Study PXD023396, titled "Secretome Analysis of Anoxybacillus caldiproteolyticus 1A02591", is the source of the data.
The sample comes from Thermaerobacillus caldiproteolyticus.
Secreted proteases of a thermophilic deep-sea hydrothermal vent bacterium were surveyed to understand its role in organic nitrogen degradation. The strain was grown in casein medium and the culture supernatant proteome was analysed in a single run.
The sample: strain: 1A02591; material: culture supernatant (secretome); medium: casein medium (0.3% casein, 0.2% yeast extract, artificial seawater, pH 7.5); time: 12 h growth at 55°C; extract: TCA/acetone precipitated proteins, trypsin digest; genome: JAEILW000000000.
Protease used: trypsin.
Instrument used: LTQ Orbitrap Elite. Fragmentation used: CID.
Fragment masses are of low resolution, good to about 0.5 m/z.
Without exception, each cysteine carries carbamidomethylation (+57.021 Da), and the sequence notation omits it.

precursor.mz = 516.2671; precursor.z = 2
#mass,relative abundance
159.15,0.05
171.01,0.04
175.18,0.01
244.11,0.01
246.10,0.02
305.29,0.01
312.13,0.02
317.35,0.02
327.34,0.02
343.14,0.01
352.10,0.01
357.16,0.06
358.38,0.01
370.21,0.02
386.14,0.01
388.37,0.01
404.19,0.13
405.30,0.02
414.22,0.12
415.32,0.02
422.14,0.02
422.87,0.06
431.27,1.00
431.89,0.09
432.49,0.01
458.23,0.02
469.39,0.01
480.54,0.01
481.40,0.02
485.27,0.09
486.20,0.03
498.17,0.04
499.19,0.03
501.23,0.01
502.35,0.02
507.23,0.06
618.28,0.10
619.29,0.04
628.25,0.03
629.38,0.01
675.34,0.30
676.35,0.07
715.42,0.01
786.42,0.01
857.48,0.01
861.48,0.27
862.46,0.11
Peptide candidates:
  AVWGVDSAAR, near certain
Theoretical neutral mass: 1030.5196 Da
Backbone bonds with an ion: 5 of 9
Taxon: Thermaerobacillus caldiproteolyticus
Observed mass: 1030.520 Da
Fragment annotation:
m/z 246.10: y2 +AR
m/z 404.19: y4 +SA
m/z 618.28: y6 +VD
m/z 675.34: y7 +G
m/z 861.48: y8 +W
m/z 431.27: y8 2+
m/z 171.01: b2 +AV
m/z 357.16: b3 +W
m/z 414.22: b4 +G
m/z 628.25: b6 +VD
m/z 485.27: a5
m/z 507.23: parent-H2O 2+
m/z 159.15: W immonium
m/z 405.30: y4 M+1
m/z 415.32: b4 M+1
m/z 619.29: y6 M+1
m/z 629.38: b6 M+1
m/z 676.35: y7 M+1
m/z 862.46: y8 M+1